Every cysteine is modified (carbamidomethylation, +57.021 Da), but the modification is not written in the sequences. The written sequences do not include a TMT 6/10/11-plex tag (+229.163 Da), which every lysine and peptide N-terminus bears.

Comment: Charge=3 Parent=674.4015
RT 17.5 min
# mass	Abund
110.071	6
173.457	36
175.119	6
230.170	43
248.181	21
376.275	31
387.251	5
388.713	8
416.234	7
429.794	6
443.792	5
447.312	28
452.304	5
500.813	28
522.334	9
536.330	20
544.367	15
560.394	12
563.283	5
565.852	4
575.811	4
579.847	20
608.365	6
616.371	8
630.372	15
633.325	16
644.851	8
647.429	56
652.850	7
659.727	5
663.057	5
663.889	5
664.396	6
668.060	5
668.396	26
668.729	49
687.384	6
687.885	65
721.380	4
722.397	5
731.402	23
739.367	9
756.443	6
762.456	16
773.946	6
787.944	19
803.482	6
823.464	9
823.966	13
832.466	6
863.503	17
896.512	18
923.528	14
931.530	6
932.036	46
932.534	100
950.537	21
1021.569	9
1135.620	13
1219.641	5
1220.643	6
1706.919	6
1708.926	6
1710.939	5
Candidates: {"GEKINASTDSLAK": 0.99}
Modified residues: only the fixed ones
Calculated monoisotopic mass: 2020.1773 Da
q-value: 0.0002
Species: Homo sapiens
Annotated peaks: 230.170 [cleaved tag] | 376.275 [y1] | 387.251 [b3++] | 416.234 [b2] | 443.792 [b4++] | 447.312 [y2] | 500.813 [b5++] | 536.330 [b6++] | 560.394 [y3] | 579.847 [b7++] | 630.372 [b8++] | 647.429 [y4] | 668.396 [p-H2O+++] | 668.729 [p-NH3+++] | 687.885 [b9++] | 722.397 [b10-H2O++] | 731.402 [b10++] | 762.456 [y5] | 787.944 [b11++] | 803.482 [y11++] | 823.464 [b12++] | 823.966 [b12++ 13C] | 863.503 [y6] | 950.537 [y7] | 1021.569 [y8] | 1135.620 [y9]

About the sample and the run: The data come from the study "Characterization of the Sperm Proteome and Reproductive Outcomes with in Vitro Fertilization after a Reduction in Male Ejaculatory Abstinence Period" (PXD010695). Sample species: Homo sapiens. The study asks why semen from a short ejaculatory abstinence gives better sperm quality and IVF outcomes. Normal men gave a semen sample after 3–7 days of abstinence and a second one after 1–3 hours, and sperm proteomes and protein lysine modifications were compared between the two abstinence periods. Sperm proteins digested with trypsin; label-free LC-MS/MS proteomics and analysis of lysine modifications (trimethyl, butyryl, propionyl, malonyl). Experimental condition: material: sperm from semen; clinical group: normal. enzyme=trypsin. Run on Orbitrap Fusion, fragmented with HCD.